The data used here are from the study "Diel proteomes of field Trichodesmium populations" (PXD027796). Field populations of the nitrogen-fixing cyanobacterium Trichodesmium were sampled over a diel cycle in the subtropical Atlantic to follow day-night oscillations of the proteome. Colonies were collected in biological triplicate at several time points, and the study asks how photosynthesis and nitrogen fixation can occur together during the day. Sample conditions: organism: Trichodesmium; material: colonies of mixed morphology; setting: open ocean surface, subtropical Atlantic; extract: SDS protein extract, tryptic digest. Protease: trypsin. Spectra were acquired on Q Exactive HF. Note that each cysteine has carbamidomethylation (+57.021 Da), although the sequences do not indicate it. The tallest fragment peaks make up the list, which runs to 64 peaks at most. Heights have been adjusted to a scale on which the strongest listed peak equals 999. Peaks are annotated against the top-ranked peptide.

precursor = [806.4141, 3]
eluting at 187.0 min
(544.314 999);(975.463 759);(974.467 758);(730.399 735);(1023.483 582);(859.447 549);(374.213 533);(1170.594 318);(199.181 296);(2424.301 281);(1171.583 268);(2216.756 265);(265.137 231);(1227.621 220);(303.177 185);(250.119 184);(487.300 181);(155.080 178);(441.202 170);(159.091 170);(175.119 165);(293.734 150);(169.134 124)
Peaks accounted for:
175.12: y1
303.18: y3
374.21: y4
487.30: y5
544.31: y6
730.40: y7
859.45: y8
974.47: y9
1170.59: y11
1227.62: y12
199.18: a2
155.08: int(GP)
441.20: int(PVDE)
159.09: W immonium
975.46: y9 13C
Leading candidate: LINYCLVVGGTGPVDEWGIAGAR
ID confidence: strong
Formula: C108H169N29O32S | Theoretical neutral mass: 2416.2209 Da | Share of listed intensity explained: 75% | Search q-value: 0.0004 | Neutral mass: 2416.220 Da | Order taken from the database: L1-T11, P13-V14, G21-A22